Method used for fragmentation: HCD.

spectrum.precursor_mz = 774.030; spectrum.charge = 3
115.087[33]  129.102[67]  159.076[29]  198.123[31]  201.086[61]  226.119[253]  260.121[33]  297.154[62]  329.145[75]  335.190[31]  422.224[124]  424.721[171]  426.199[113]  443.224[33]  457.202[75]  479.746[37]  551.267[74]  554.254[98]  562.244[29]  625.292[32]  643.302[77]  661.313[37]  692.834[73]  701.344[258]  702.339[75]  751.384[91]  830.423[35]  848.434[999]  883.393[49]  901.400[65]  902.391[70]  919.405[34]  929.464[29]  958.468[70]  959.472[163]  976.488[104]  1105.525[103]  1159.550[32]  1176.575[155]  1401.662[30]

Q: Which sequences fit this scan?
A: SATSQSVNGSPQAEQPSLESTSK
Confidence: 99%
Could also be: none close

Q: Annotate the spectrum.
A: y3 = 335.190 | y4 = 422.224 | y5 = 551.267 | y7 = 751.384 | y8 = 848.434 | y8^2 = 424.721 | y9 = 976.488 | y10 = 1105.525 | y11 = 1176.575 | y13 = 1401.662 | y13^2 = 701.344 | b2 = 159.076 | b3 = 260.121 | b6 = 562.244 | b7 = 661.313 | b10 = 919.405 | y1-H2O = 129.102 | y8-H2O = 830.423 | y9-H2O = 958.468 | y9-NH3 = 959.472 | y9-H2O^2 = 479.746 | y11-NH3 = 1159.550 | y13-NH3^2 = 692.834 | b4-H2O = 329.145 | b5-H2O = 457.202 | b7-H2O = 643.302 | b10-H2O = 901.400 | b10-NH3 = 902.391 | PQ-CO internal = 198.123 | AE internal = 201.086 | PQ internal = 226.119 | PQA internal = 297.154 | PQAE internal = 426.199 | PQAEQ internal = 554.254

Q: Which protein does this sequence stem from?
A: Zinc finger C3HC-type protein 1 (ZC3HC1, Q86WB0), residues 53 to 75.

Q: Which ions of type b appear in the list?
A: b2, b3, b6, b7 and b10.